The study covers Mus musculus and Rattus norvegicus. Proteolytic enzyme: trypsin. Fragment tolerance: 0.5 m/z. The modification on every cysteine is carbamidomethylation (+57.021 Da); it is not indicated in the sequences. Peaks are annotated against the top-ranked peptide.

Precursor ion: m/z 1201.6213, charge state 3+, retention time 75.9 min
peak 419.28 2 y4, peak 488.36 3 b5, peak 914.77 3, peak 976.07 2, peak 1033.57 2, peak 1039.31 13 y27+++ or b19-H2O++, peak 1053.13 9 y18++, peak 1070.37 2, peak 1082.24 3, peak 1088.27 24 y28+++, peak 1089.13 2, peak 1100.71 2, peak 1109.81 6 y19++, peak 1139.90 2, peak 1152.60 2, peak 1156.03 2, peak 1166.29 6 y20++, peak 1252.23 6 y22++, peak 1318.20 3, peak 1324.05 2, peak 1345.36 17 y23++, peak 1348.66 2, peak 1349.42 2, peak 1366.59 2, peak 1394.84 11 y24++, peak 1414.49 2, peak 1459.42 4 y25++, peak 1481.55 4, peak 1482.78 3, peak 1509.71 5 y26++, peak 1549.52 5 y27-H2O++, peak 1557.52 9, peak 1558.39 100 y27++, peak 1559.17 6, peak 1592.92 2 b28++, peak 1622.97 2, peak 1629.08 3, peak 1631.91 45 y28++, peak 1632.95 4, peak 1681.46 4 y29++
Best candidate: AGLVFPTEVWTALLNYGYVGCIRDLFIDGQSK (strong, 90%)
PTMs: only the fixed ones
Share of listed intensity explained: 81%
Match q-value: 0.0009
Residues whose order the peaks leave open: A1-L3, T11-A12, N15-D28, G29-K32